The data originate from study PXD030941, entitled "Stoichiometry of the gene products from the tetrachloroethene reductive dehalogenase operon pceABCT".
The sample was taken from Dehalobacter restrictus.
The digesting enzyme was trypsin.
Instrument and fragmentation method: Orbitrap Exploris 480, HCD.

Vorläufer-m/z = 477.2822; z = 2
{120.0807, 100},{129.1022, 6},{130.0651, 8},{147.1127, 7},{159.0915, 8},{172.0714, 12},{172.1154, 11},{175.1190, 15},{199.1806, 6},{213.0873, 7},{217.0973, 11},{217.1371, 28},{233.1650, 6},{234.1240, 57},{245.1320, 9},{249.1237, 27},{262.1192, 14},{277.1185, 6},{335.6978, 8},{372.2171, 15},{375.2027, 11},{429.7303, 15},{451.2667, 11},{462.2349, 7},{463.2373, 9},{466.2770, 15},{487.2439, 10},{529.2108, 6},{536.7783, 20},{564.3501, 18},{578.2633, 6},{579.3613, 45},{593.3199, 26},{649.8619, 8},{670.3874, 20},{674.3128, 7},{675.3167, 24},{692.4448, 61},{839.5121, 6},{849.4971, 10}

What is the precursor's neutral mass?
952.550 Da, from (m/z − 1.00728) × 2.

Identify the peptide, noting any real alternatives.
- NFLLYRK 0.99

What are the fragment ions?
120.0807: imm. F, 129.1022: y1-H2O, 147.1127: y1, 234.1240: a2, 262.1192: b2, 375.2027: b3, 466.2770: y3, 579.3613: y4, 692.4448: y5, 839.5121: y6

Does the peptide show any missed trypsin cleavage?
1, namely after R6.